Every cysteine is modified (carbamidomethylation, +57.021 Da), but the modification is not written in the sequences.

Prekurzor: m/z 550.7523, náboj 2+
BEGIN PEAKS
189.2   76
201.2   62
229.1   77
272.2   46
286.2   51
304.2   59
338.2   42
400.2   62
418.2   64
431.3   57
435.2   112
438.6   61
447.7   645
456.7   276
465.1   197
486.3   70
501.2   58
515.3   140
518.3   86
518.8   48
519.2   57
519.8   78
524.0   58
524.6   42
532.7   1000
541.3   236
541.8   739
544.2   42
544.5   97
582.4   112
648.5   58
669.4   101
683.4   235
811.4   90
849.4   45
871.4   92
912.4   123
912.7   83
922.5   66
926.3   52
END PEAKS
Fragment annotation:
- 304.2: y_2 +ER
- 435.2: y_3 +M
- 582.4: y_4 +F
- 683.4: y_5 +T
- 811.4: y_6 +Q
- 912.4: y_7 +T
- 456.7: y_7++
- 189.2: b_2 +TS
- 926.3: b_8
- 286.2: y_2-H2O
- 447.7: y_7-H2O++
- 272.2: b_3-H2O
- 400.2: b_4-H2O
- 501.2: b_5-H2O
- 648.5: b_6-H2O
- 541.8: precursor-H2O++
Ranking:
1) TSTQTFMER	0.99
Modified residues: none
Formula: C45H73N13O17S
Calculated monoisotopic mass: 1099.4968 Da
Precursor error: -6.1 ppm
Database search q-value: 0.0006
Source protein: Procollagen-proline 4-dioxygenase (AB1Y20_004276, A0AB34J8P0)
Residues: 314-322
Taxon: Prymnesium parvum
Precursor neutral mass: 1099.490 Da
Residues whose order the peaks leave open: T1-S2

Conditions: The sample under study is from Prymnesium parvum. Sample conditions: strain: 12B1; material: lyophilized cell pellet; extract: tryptic peptides (urea/SDS lysate). The peptides result from digestion with trypsin. How were the spectra acquired? On Orbitrap Fusion, using CID. Low-resolution MS/MS; allow 0.5 m/z on fragment masses.